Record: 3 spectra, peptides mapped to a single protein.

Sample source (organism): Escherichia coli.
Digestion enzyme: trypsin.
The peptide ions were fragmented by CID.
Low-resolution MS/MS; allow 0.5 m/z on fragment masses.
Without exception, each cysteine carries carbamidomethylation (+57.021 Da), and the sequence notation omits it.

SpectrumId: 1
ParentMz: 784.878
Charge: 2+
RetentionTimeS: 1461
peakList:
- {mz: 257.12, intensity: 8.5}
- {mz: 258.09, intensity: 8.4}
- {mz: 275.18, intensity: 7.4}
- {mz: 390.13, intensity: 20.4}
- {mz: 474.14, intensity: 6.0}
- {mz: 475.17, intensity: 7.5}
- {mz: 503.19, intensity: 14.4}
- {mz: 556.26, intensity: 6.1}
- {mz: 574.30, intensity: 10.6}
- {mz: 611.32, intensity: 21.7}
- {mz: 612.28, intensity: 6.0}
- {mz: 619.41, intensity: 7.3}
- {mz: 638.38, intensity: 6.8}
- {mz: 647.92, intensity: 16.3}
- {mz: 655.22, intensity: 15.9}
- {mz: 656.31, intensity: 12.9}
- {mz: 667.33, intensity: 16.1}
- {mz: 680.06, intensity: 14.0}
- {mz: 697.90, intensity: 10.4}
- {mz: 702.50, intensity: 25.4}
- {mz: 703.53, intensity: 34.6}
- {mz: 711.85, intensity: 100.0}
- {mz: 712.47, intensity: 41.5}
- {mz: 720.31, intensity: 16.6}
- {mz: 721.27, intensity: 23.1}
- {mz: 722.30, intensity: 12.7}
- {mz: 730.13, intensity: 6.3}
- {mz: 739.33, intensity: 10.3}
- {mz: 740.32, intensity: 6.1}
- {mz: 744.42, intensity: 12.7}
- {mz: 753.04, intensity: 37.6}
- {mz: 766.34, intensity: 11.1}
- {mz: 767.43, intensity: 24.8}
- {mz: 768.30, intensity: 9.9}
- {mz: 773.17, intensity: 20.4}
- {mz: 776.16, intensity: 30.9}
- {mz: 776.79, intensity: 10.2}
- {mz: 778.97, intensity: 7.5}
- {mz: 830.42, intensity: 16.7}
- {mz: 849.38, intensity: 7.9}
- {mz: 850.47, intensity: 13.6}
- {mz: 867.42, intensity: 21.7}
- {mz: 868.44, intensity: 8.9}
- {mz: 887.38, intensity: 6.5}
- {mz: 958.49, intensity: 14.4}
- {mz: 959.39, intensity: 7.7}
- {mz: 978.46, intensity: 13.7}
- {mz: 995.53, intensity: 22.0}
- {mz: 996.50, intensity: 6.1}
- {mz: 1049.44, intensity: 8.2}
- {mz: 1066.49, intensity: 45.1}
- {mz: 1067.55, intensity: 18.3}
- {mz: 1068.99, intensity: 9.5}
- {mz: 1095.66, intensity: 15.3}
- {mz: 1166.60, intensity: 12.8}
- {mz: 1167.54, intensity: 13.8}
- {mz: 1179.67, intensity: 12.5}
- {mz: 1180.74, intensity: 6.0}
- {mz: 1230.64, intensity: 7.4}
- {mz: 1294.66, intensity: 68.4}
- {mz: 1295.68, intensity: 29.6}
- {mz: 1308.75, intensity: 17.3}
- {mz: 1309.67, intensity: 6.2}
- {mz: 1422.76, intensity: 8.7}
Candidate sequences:
1) LM(+15.99)EIAQQQHAQQQ (99%)
Peak labels:
mz,ion
275.18,y(2) +QQ
474.14,y(4) +AQ
611.32,y(5) +H
739.33,y(6) +Q
867.42,y(7) +Q
995.53,y(8) +Q
1066.49,y(9) +A
1179.67,y(10) +I
1308.75,y(11) +E
390.13,b(3) +LM(+15.99)E
503.19,b(4) +I
574.30,b(5) +A
702.50,b(6) +Q
830.42,b(7) +Q
958.49,b(8) +Q
1095.66,b(9) +H
1166.60,b(10) +A
1294.66,b(11) +Q
647.92,b(11)^2
1422.76,b(12) +Q
711.85,b(12)^2
257.12,y(2)-H2O
849.38,y(7)-H2O
850.47,y(7)-NH3
978.46,y(8)-NH3
556.26,b(5)-H2O
475.17,a(4)
776.16,prec-H2O^2
612.28,y(5) isotope
740.32,y(6) isotope
868.44,y(7) isotope
959.39,b(8) isotope
996.50,y(8) isotope
1067.55,y(9) isotope
1180.74,y(10) isotope
1295.68,b(11) isotope
1309.67,y(11) isotope

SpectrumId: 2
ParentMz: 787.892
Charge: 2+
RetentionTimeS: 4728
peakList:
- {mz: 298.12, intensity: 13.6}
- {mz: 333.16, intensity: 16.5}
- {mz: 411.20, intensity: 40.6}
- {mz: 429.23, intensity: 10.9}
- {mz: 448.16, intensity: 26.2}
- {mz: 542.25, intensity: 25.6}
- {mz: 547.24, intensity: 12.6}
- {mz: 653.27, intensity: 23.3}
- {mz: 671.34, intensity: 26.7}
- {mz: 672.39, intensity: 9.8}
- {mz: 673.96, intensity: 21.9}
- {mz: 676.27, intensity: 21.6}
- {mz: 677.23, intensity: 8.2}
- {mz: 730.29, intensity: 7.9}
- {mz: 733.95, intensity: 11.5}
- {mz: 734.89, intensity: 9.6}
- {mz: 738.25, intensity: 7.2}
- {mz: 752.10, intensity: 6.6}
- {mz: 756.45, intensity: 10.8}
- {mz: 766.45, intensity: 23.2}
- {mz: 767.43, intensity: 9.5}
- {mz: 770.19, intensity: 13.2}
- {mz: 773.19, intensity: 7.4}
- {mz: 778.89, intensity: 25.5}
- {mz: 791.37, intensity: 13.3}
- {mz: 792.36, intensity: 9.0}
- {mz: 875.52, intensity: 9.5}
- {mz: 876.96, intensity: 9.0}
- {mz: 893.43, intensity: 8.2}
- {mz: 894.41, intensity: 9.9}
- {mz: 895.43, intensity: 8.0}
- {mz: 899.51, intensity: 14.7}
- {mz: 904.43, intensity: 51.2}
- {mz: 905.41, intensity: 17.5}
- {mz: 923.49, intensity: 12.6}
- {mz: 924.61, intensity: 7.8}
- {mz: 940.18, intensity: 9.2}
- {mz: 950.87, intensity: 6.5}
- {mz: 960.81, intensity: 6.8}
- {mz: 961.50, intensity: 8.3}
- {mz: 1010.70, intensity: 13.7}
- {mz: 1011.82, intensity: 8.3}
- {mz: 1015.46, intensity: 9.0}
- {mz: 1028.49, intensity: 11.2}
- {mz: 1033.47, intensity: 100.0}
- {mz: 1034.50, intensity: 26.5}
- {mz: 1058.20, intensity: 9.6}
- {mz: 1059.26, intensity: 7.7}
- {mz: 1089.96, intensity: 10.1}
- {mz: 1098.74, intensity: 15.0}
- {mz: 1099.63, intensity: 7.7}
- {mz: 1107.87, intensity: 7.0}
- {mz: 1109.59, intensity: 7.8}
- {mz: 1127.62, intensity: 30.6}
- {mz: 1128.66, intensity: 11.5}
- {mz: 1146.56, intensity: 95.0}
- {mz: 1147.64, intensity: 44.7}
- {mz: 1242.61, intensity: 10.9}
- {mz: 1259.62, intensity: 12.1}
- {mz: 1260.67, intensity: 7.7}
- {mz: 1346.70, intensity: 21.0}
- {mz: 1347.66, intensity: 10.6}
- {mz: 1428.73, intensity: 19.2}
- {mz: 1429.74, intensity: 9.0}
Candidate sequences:
1) DISIIEIDEVDGEK (99%)
Peak labels:
mz,ion
333.16,y(3) +GEK
448.16,y(4) +D
547.24,y(5) +V
676.27,y(6) +E
791.37,y(7) +D
904.43,y(8) +I
1033.47,y(9) +E
1146.56,y(10) +I
1259.62,y(11) +I
1346.70,y(12) +S
673.96,y(12)^2
730.29,y(13)^2 +I
429.23,b(4)
542.25,b(5) +I
671.34,b(6) +E
899.51,b(8) +ID
1028.49,b(9) +E
1127.62,b(10) +V
1242.61,b(11) +D
1428.73,b(13) +GE
773.19,y(7)-H2O
1015.46,y(9)-H2O
298.12,b(3)-H2O
411.20,b(4)-H2O
653.27,b(6)-H2O
766.45,b(7)-H2O
1109.59,b(10)-H2O
756.45,a(7)
778.89,prec-H2O^2
672.39,b(6) isotope
677.23,y(6) isotope
767.43,b(7)-H2O isotope
905.41,y(8) isotope
1034.50,y(9) isotope
1128.66,b(10) isotope
1147.64,y(10) isotope
1260.67,y(11) isotope
1347.66,y(12) isotope
1429.74,b(13) isotope

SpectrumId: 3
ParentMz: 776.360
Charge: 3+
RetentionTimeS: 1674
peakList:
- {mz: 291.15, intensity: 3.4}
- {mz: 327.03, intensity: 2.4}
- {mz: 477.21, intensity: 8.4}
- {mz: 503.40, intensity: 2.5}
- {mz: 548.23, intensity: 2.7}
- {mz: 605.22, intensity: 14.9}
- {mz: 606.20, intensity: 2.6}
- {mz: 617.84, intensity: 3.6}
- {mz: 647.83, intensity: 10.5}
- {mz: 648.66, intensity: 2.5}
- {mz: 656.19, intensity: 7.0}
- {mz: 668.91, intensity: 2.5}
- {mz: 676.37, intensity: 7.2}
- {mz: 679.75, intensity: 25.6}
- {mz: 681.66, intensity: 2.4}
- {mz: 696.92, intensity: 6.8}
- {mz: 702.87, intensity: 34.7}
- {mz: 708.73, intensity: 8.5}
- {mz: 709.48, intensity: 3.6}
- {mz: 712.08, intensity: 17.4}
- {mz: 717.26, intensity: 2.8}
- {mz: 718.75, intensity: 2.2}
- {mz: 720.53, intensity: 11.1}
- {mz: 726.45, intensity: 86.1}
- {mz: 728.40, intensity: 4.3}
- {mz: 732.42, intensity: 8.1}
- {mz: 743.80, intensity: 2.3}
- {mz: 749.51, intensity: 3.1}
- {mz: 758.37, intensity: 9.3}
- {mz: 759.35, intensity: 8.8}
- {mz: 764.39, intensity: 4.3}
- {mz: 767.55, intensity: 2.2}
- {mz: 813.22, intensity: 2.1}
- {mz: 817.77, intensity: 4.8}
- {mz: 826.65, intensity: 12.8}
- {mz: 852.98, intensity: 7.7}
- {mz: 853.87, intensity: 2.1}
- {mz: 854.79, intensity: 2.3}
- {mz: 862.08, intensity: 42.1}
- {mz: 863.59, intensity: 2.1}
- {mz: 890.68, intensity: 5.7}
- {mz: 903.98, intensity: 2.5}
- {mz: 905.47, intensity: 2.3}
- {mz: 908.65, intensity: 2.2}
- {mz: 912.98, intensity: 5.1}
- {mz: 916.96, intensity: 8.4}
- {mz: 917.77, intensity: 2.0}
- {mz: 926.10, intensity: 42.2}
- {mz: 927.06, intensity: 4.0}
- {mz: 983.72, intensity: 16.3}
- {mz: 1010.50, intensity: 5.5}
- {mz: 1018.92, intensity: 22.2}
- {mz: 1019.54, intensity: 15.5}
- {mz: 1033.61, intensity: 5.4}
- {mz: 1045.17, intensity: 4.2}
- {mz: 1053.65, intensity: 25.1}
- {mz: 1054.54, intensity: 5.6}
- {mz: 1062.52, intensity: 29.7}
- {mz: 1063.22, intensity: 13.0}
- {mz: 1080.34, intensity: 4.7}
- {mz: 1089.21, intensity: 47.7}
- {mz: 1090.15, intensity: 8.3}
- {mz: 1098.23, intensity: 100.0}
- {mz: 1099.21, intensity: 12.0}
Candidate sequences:
1) LM(+15.99)EIAQQQHAQQQTAGADASAN (99%)
Peak labels:
mz,ion
291.15,y(3) +SAN
477.21,y(5) +DA
605.22,y(7) +GA
905.47,y(10) +QTA
749.51,y(15)^2
912.98,y(18)^2 +AQQ
503.40,b(4)
647.83,b(11)^2
712.08,b(12)^2 +Q
826.65,b(14)^2 +QT
862.08,b(15)^2 +A
926.10,b(17)^2 +GA
983.72,b(18)^2 +D
1018.92,b(19)^2 +A
1062.52,b(20)^2 +S
1098.23,b(21)^2 +A
702.87,b(12)-H2O^2
916.96,b(17)-H2O^2
1053.65,b(20)-H2O^2
1089.21,b(21)-H2O^2
606.20,y(7) isotope

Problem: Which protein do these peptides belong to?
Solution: Chaperone protein DnaK (dnaK, P0A6Z0).

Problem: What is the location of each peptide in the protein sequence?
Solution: DISIIEIDEVDGEK (201-214), LMEIAQQQHAQQQ (598-610), LMEIAQQQHAQQQTAGADASAN (598-619).

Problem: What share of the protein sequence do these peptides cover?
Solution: Residue count: 36 covered of 638 total (6%).